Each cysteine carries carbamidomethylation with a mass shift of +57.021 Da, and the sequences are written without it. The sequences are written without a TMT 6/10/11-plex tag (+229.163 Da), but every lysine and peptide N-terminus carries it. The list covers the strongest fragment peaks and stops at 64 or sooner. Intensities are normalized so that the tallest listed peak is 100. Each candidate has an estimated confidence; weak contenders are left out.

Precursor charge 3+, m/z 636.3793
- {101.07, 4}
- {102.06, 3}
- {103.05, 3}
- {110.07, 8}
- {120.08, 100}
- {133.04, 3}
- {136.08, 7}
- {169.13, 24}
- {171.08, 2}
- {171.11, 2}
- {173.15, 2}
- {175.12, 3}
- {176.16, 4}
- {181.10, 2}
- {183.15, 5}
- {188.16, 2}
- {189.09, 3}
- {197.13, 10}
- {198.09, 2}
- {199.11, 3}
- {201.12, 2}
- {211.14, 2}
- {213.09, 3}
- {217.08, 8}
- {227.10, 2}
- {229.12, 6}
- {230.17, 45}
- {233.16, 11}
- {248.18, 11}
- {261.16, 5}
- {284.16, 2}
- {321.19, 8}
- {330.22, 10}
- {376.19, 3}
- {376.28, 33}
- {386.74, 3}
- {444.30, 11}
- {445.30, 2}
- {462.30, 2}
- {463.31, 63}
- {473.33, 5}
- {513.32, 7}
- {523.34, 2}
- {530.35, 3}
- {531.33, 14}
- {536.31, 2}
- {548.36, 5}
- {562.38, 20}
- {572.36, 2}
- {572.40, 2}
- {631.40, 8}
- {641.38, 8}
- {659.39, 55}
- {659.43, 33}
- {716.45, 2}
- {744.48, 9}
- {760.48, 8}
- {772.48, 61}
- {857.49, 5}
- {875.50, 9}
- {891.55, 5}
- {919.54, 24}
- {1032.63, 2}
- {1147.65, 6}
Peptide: TLSQLFIDTPVSK
Estimated confidence: secure, 99%
Modifications: only the fixed ones
Theoretical neutral mass: 1906.1181 Da
Error: -1.1 ppm
Bonds covered: 11 of 12
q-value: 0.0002
Organism: Mus musculus
Measured neutral mass: 1906.116 Da
Stretches of unproven order: T1-L2
Annotation: immonium F 120.08 | y2 463.31 | b5 772.48 | b4 659.39 | tag ion 230.17 | y1 376.28 | y4 659.43 | internal PV-CO 169.13 | b6 919.54 | y3 562.38 | b3 531.33 | internal LF-CO 233.16 | b2 444.30 | y4++ 330.22 | internal PV 197.13 | y6 875.50 | a5 744.48 | internal DT 217.08 | b4-H2O 641.38 | a4 631.40 | y5 760.48 | b3-H2O 513.32 | b8 1147.65 | internal ID 229.12 | internal LF 261.16 | a6 891.55 | y6-H2O 857.49 | immonium Q 101.07 | internal FID 376.19 | internal TP 199.11 | internal DT-CO 189.09 | internal PVS 284.16 | internal LS 201.12 | y2-H2O 445.30 | internal TP-H2O 181.10 | b7 1032.63 | internal TP-CO 171.11

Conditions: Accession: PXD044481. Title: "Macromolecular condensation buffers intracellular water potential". Species of origin: Mus musculus. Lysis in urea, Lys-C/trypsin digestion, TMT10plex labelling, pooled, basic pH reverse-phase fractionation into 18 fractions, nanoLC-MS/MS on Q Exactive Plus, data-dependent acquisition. The digestion used trypsin. The spectra were recorded with HCD fragmentation.